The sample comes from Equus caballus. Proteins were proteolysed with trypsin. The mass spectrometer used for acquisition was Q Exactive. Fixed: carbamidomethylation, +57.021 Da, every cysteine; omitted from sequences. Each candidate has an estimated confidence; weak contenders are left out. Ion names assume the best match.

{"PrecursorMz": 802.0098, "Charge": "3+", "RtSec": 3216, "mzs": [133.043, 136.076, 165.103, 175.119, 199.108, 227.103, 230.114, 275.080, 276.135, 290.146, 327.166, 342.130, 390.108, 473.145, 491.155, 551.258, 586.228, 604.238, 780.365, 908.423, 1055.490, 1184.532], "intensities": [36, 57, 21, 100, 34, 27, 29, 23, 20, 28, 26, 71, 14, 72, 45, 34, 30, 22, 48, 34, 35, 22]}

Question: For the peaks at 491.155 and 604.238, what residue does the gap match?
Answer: With a residue mass of 113.084, leucine or isoleucine (L/I) matches the gap of 113.083.

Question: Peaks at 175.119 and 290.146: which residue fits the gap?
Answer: Observed 115.027, residue mass 115.027, matched to aspartate (D).

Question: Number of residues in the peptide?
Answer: Residue count: 19.

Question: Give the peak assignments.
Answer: y1 +R (175.12); y2 +D (290.15); y4 +NF (551.26); y4²⁺ (276.14); y6 +TQ (780.37); y7 +Q (908.42); y8 +F (1055.49); y9 +E (1184.53); b2 +CN (275.08); b3 +D (390.11); b4 +T (491.16); b5 +I (604.24); b4-H2O (473.15); b5-H2O (586.23); a1 (133.04); int. PE-CO (199.11); int. PE (227.10); int. QT (230.11); int. PED (342.13)

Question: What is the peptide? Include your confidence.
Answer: CNDTIPEDFQEFQTQNFDR, 99%

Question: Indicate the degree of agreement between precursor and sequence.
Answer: m/z (calc) = 802.0097; error = +0.1 ppm.

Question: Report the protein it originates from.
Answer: Thrombospondin-4 (THBS4, F7E0P3), residues 940 to 958.

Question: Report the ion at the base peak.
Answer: What appears at m/z 175.119 is y1, namely the last residue (R), charge 1+.

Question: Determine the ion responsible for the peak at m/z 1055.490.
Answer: Peak m/z 1055.490 -> y8: the last 8 residues (FQTQNFDR), charge 1+.